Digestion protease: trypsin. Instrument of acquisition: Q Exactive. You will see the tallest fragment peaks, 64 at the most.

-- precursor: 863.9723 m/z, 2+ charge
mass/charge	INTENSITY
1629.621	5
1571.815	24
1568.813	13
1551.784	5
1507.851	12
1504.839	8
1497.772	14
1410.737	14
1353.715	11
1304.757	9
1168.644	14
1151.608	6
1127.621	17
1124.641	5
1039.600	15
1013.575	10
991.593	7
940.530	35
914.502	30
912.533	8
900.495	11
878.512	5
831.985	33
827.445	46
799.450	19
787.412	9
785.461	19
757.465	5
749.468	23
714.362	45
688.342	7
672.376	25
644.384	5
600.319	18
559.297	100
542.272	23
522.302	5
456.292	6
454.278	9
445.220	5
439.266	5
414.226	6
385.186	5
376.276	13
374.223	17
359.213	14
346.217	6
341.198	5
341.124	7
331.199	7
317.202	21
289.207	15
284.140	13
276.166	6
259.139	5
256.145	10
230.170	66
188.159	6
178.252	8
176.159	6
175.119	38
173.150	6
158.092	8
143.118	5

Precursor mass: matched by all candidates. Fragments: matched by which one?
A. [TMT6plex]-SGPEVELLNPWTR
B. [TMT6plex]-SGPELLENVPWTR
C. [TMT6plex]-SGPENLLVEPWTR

[TMT6plex]-SGPENLLVEPWTR, choice C. b and y ions matched: 10 for A, 10 for B and 18 for C.

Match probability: 0.99
Marked peaks:
559.297,y4
230.170,whole tag
827.445,b6
714.362,b5
175.119,y1
940.530,b7
542.272,y4-NH3
317.202,b1
799.450,a6
600.319,b4
374.223,b2
1127.621,y9
1039.600,b8
289.207,a1
1410.737,y12
1168.644,b9
284.140,internal PW
1353.715,y11
900.495,y7
1013.575,y8
256.145,internal PW-CO
787.412,y6
158.092,y1-NH3
912.533,a7
688.342,y5
276.166,y2
1151.608,b9-NH3
385.186,internal PWT
445.220,y3-NH3
259.139,y2-NH3